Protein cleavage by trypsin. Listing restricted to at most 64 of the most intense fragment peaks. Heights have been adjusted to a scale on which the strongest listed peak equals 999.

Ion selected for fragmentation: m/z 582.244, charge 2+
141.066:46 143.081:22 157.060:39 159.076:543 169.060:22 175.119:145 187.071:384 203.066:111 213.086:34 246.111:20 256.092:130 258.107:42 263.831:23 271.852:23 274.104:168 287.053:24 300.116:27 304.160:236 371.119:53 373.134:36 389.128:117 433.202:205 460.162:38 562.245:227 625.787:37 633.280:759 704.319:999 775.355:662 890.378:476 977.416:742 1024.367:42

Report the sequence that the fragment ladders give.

Neutral mass 1162.473 Da (precursor m/z 582.244, 2+).

Here is the y series, read from the C-terminus and starting from water plus a proton (19.018):
y1 175.119: +156.101 = R
y2 304.160: +129.041 = E
y3 433.202: +129.042 = E
y4 562.245: +129.043 = E
y5 633.280: +71.035 = A
y6 704.319: +71.039 = A
y7 775.355: +71.036 = A
y8 890.378: +115.023 = D
y9 977.416: +87.038 = S
Subtracting the last y ion from MH+: 186.06 = possibly W, or A + D, or E + G

The b-ion series, read from the N-terminus, with a start of 1.007 (one proton):
b? 187.071: +186.064 = possibly W, or A + D, or E + G
b? 274.104: +87.033 = S
b? 389.128: +115.024 = D
b? 460.162: +71.034 = A

The steps fix <186.064>SDAAAEEER, where a mass stands for residues that they leave open.

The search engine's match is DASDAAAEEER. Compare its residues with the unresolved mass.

186.064: DA, 186.064 by calculation
Whole peptide: calculated 1162.474 Da, measured 1162.473.

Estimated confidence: 99%
Assigned peaks: 175.119 [y1], 304.160 [y2], 433.202 [y3], 562.245 [y4], 633.280 [y5], 704.319 [y6], 775.355 [y7], 890.378 [y8], 977.416 [y9], 187.071 [b2], 274.104 [b3], 389.128 [b4], 460.162 [b5], 169.060 [b2-H2O], 256.092 [b3-H2O], 371.119 [b4-H2O], 159.076 [a2], 246.111 [a3], 143.081 [int. AA], 203.066 [int. SD], 258.107 [int. DAA]